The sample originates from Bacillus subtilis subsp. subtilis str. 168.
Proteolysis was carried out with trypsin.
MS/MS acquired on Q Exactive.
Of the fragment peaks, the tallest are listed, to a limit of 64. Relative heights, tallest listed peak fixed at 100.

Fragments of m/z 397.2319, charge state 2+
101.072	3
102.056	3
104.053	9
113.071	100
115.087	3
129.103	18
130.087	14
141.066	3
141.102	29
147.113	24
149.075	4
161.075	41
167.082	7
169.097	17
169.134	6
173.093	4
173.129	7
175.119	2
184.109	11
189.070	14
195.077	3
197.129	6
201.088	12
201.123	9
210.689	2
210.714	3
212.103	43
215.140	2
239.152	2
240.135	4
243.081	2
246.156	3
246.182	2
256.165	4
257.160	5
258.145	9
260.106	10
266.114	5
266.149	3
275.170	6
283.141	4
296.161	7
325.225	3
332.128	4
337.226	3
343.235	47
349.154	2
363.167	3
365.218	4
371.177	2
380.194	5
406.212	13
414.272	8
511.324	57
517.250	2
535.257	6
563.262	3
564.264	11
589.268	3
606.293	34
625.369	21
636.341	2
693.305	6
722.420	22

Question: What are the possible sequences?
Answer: APNPAPVK
Probability correct: 99%
Not ruled out: -

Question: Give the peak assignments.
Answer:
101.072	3 [n/a]
102.056	3 [n/a]
104.053	9 [n/a]
113.071	100 [n/a]
115.087	3 [n/a]
129.103	18 [y1-H2O+]
130.087	14 [y1-NH3+]
141.066	3 [n/a]
141.102	29 [a2+]
147.113	24 [y1+]
149.075	4 [n/a]
161.075	41 [n/a]
167.082	7 [n/a]
169.097	17 [b2+]
169.134	6 [n/a]
173.093	4 [n/a]
173.129	7 [n/a]
175.119	2 [n/a]
184.109	11 [n/a]
189.070	14 [n/a]
195.077	3 [n/a]
197.129	6 [n/a]
201.088	12 [n/a]
201.123	9 [n/a]
210.689	2 [n/a]
210.714	3 [n/a]
212.103	43 [n/a]
215.140	2 [n/a]
239.152	2 [n/a]
240.135	4 [n/a]
243.081	2 [n/a]
246.156	3 [n/a]
246.182	2 [y2+]
256.165	4 [y5++]
257.160	5 [n/a]
258.145	9 [n/a]
260.106	10 [n/a]
266.114	5 [b3-NH3+]
266.149	3 [internal-PAP]
275.170	6 [n/a]
283.141	4 [b3+]
296.161	7 [n/a]
325.225	3 [y3-H2O+]
332.128	4 [n/a]
337.226	3 [n/a]
343.235	47 [y3+]
349.154	2 [n/a]
363.167	3 [b4-NH3+]
365.218	4 [internal-PAPV]
371.177	2 [n/a]
380.194	5 [b4+]
406.212	13 [n/a]
414.272	8 [y4+]
511.324	57 [y5+]
517.250	2 [n/a]
535.257	6 [n/a]
563.262	3 [n/a]
564.264	11 [n/a]
589.268	3 [n/a]
606.293	34 [n/a]
625.369	21 [y6+]
636.341	2 [n/a]
693.305	6 [n/a]
722.420	22 [y7+]